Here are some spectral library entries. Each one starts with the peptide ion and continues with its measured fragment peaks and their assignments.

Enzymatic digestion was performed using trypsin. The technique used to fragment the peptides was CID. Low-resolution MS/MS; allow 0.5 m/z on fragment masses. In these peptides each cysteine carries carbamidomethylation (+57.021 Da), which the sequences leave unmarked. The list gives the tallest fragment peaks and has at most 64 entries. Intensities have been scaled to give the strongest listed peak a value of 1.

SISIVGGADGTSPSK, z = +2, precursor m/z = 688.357
1. [876.13,1.00] (y10)
2. [679.21,0.93] (precursor-H2O 2+)
3. [588.31,0.65] (y13 2+)
4. [877.09,0.65] (y10 M+1)
5. [671.88,0.60]
6. [975.19,0.47] (y11)
7. [1061.14,0.43]
8. [680.23,0.40]
9. [819.14,0.38] (y9)
10. [383.10,0.37] (b4-H2O)
11. [1062.18,0.36]
12. [500.11,0.35] (b5)
13. [670.15,0.35]
14. [670.95,0.33]
15. [418.10,0.33] (y4)
16. [595.25,0.28]
17. [820.09,0.27]
18. [331.15,0.25] (y3)
19. [531.23,0.23]
20. [482.12,0.22] (b5-H2O)
21. [557.10,0.22] (b6)
22. [976.24,0.21] (y11 M+1)
23. [596.15,0.20]
24. [958.18,0.18] (b11)
25. [580.06,0.17]
26. [624.22,0.16]
27. [1045.20,0.16] (b12)
28. [657.98,0.16]
29. [668.91,0.15]
30. [657.03,0.15]
31. [400.96,0.14] (b4)
32. [878.14,0.14]
33. [656.07,0.14]
34. [666.72,0.13]
35. [796.15,0.13]
36. [419.07,0.13] (y4 M+1)
37. [270.04,0.13] (b3-H2O)
38. [665.70,0.13]
39. [576.43,0.12]
40. [676.49,0.12]
41. [615.22,0.12]
42. [792.14,0.12]
43. [1176.26,0.12]
44. [803.14,0.12]
45. [762.06,0.11] (y8)
46. [463.98,0.11]
47. [966.22,0.11]
48. [625.28,0.10]
49. [501.18,0.10] (b5 M+1)
50. [583.92,0.10]
51. [581.43,0.10]
52. [940.05,0.09]
53. [1175.24,0.09] (y13)
54. [539.13,0.09] (b6-H2O)
55. [672.76,0.09]
56. [544.07,0.09]
57. [1046.27,0.09] (b12 M+1)
58. [408.00,0.09]
59. [314.97,0.09]
60. [355.02,0.09]
61. [410.00,0.09] (y9 2+)
62. [635.01,0.08]
63. [941.05,0.08]
64. [598.90,0.08]
ID confidence: near certain, 99%

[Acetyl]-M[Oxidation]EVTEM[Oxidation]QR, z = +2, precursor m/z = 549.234
1. [539.78,1.00] (precursor-H2O 2+)
2. [540.87,0.36]
3. [436.64,0.31]
4. [680.05,0.18] (y5)
5. [530.80,0.14]
6. [418.02,0.12] (b3)
7. [531.87,0.12]
8. [517.75,0.11]
9. [532.91,0.11]
10. [518.74,0.09]
11. [527.89,0.09]
12. [908.16,0.09] (y7)
13. [872.16,0.08]
14. [541.58,0.08]
15. [220.99,0.07]
16. [454.80,0.06]
17. [579.00,0.05] (y4)
18. [542.74,0.05]
19. [516.87,0.05]
20. [682.03,0.05]
21. [449.85,0.05] (y3)
22. [390.06,0.05]
23. [537.56,0.04]
24. [822.13,0.04]
25. [521.76,0.04]
26. [680.97,0.04] (y5 M+1)
27. [526.60,0.04]
28. [190.01,0.04]
29. [484.63,0.04]
30. [675.25,0.04]
31. [519.78,0.04]
32. [418.96,0.04] (b3 M+1)
33. [318.98,0.04] (b2)
34. [368.90,0.04]
35. [779.13,0.03] (y6)
36. [462.35,0.03]
37. [509.53,0.03]
38. [505.27,0.03]
39. [486.97,0.03]
40. [500.39,0.03]
41. [503.33,0.03]
42. [303.11,0.03] (y2)
43. [491.67,0.03]
44. [506.71,0.03]
45. [475.92,0.03]
46. [465.81,0.03]
47. [923.02,0.03] (b7)
48. [697.31,0.03]
49. [401.05,0.03]
50. [493.73,0.03]
51. [528.82,0.03]
52. [294.90,0.02]
53. [909.05,0.02] (y7 M+1)
54. [445.58,0.02]
55. [538.27,0.02]
56. [495.65,0.02]
57. [501.28,0.02]
58. [523.07,0.02]
59. [584.63,0.02]
60. [444.34,0.02]
61. [700.00,0.02]
62. [442.99,0.02]
63. [451.49,0.02]
64. [458.93,0.02]
ID confidence: near certain, 99%

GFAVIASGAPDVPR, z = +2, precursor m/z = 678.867
1. [583.12,1.00] (y5)
2. [774.14,0.55] (b9)
3. [564.80,0.49]
4. [272.07,0.40] (y2)
5. [1085.24,0.34] (b12)
6. [654.18,0.30] (y6)
7. [711.14,0.27] (y7)
8. [584.12,0.26] (y5 M+1)
9. [798.13,0.26] (y8)
10. [1086.25,0.23] (b12 M+1)
11. [777.16,0.23]
12. [775.12,0.23] (b9 M+1)
13. [712.22,0.19]
14. [646.00,0.18] (b7)
15. [869.18,0.17] (y9)
16. [890.19,0.15]
17. [872.06,0.15]
18. [559.20,0.14] (b6)
19. [670.20,0.13]
20. [391.01,0.13]
21. [756.17,0.13] (b9-H2O)
22. [644.52,0.12]
23. [706.05,0.12]
24. [799.16,0.11] (y8 M+1)
25. [647.02,0.11]
26. [488.01,0.10] (b5)
27. [982.22,0.10] (y10)
28. [451.96,0.10]
29. [655.04,0.10] (y6 M+1)
30. [966.20,0.09]
31. [870.18,0.09] (y9 M+1)
32. [983.20,0.08]
33. [776.15,0.08]
34. [661.95,0.08]
35. [565.86,0.08]
36. [611.54,0.08]
37. [460.09,0.07] (a5)
38. [358.99,0.07]
39. [781.28,0.07] (y8-NH3)
40. [1087.28,0.07]
41. [967.13,0.07]
42. [859.36,0.07]
43. [575.12,0.06]
44. [629.25,0.06]
45. [703.22,0.06] (b8)
46. [757.09,0.06] (b9-H2O M+1)
47. [585.17,0.06]
48. [872.97,0.06]
49. [470.04,0.06] (b5-H2O)
50. [773.25,0.06]
51. [638.19,0.06]
52. [671.17,0.06]
53. [669.35,0.05]
54. [560.22,0.05] (b6 M+1)
55. [625.25,0.05]
56. [648.35,0.05]
57. [391.67,0.05]
58. [713.12,0.05]
59. [704.06,0.05]
60. [358.04,0.05]
61. [634.60,0.04]
62. [531.11,0.04] (a6)
63. [275.92,0.04] (b3)
64. [657.93,0.04]
ID confidence: near certain, 99%

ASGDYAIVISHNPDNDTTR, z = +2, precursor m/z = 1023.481
1. [1005.38,1.00]
2. [1156.12,0.68] (y10)
3. [1006.37,0.48]
4. [1228.32,0.46] (b12)
5. [1229.13,0.44] (b12 M+1)
6. [1269.28,0.43] (y11)
7. [819.17,0.38]
8. [1157.07,0.37] (y10 M+1)
9. [818.10,0.35] (y7)
10. [1229.95,0.35]
11. [932.10,0.33] (y8)
12. [1003.84,0.31]
13. [1002.73,0.29]
14. [606.12,0.27] (y5)
15. [844.55,0.25]
16. [1270.10,0.25] (y11 M+1)
17. [1035.25,0.25]
18. [1380.25,0.24]
19. [845.77,0.24]
20. [777.00,0.24] (b8)
21. [992.60,0.22]
22. [997.14,0.21]
23. [996.13,0.21]
24. [1000.75,0.20]
25. [1368.16,0.19]
26. [1069.17,0.18] (y9)
27. [1369.23,0.18]
28. [993.66,0.18]
29. [1014.14,0.18] (precursor-H2O 2+)
30. [1007.58,0.18]
31. [969.75,0.17]
32. [1379.13,0.16]
33. [986.33,0.16]
34. [998.61,0.15]
35. [979.26,0.15]
36. [1070.06,0.15] (y9 M+1)
37. [1370.27,0.15]
38. [1387.21,0.15]
39. [795.85,0.14]
40. [1247.62,0.14]
41. [377.04,0.14] (y3)
42. [1289.95,0.13]
43. [933.14,0.13] (y8 M+1)
44. [987.67,0.12] (y18 2+)
45. [800.11,0.12] (y7-H2O)
46. [1199.70,0.12]
47. [1096.42,0.12] (b11-H2O)
48. [1148.01,0.12]
49. [833.18,0.12]
50. [980.49,0.12]
51. [988.59,0.11]
52. [959.12,0.11] (b10-H2O)
53. [990.42,0.11]
54. [755.06,0.11]
55. [970.99,0.11]
56. [944.43,0.11] (y17 2+)
57. [1248.71,0.11]
58. [893.14,0.11]
59. [1052.16,0.11] (y9-NH3)
60. [1114.12,0.11] (b11)
61. [991.45,0.11]
62. [720.93,0.10] (y6)
63. [1158.28,0.10]
64. [926.55,0.10]
ID confidence: near certain, 99%